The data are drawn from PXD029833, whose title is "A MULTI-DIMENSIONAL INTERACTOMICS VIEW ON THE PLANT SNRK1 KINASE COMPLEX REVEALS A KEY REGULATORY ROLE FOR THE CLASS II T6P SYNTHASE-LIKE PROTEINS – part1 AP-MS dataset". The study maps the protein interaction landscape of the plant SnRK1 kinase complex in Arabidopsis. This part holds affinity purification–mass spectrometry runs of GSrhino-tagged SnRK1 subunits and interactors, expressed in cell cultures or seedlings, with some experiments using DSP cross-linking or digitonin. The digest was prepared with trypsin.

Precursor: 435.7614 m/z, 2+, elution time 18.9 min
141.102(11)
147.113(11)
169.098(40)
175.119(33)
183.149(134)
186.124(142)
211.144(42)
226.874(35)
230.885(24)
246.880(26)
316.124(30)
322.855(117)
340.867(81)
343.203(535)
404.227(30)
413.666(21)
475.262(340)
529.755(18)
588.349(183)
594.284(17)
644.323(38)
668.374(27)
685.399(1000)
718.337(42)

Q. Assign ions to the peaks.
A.
- y1, 175.119
- y3, 404.227
- y4, 475.262
- y5, 588.349
- y6, 685.399
- y6(2+), 343.203
- b2, 186.124
- y6-NH3, 668.374
- b2-NH3, 169.098
- int(PI-CO), 183.149
- int(PI), 211.144

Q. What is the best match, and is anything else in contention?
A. GKPIAQTR
Confidence: very high
Other candidates: none found

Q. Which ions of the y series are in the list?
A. y1, y3, y4, y5 and y6.